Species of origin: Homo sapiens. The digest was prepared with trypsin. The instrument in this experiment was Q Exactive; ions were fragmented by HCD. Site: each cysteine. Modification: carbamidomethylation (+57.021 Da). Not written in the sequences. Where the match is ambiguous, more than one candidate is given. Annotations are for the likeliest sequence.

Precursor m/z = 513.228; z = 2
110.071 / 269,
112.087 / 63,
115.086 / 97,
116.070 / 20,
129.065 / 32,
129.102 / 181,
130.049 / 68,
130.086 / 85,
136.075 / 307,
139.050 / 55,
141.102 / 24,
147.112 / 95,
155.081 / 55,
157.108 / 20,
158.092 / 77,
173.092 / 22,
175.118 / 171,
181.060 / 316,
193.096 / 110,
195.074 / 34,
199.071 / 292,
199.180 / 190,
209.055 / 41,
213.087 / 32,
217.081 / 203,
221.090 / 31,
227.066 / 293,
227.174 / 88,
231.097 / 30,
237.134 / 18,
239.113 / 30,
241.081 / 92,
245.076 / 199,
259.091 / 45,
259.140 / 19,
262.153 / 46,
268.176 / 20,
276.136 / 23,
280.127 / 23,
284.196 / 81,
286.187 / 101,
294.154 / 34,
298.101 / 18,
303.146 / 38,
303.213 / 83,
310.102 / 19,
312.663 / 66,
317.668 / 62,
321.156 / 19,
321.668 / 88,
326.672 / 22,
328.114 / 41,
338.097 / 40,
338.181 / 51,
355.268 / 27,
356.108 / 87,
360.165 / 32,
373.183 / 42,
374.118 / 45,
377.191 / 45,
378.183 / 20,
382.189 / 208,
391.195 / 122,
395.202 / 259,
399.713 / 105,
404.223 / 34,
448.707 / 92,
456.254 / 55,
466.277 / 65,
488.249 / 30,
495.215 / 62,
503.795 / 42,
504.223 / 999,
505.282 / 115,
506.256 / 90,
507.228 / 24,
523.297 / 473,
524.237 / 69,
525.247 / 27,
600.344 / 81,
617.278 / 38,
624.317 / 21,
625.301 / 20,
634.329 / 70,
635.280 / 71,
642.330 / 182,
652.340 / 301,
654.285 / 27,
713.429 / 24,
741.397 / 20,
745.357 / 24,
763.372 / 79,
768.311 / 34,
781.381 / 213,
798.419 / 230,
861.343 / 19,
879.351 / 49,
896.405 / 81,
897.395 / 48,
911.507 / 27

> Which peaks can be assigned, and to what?
147.112 y1 +K
303.213 y2 +R
466.277 y3 +Y
523.297 y4 +G
262.153 y4^2
652.340 y5 +E
326.672 y5^2
781.381 y6 +E
391.195 y6^2
896.405 y7 +D
448.707 y7^2
245.076 b2 +ED
374.118 b3 +E
879.351 b7
129.102 y1-H2O
130.086 y1-NH3
286.187 y2-NH3
634.329 y5-H2O
317.668 y5-H2O^2
763.372 y6-H2O
382.189 y6-H2O^2
227.066 b2-H2O
356.108 b3-H2O
861.343 b7-H2O
217.081 a2
504.223 parent-H2O^2
193.096 internal GY-CO
221.090 internal GY
231.097 internal EE-CO
241.081 internal EE-H2O
259.091 internal EE
377.191 internal GYR
112.087 imm(R-NH3)
136.075 imm(Y)

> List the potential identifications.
{"EDEEGYRK": "99%"}

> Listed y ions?
y1, y2, y3, y4, y5, y6 and y7.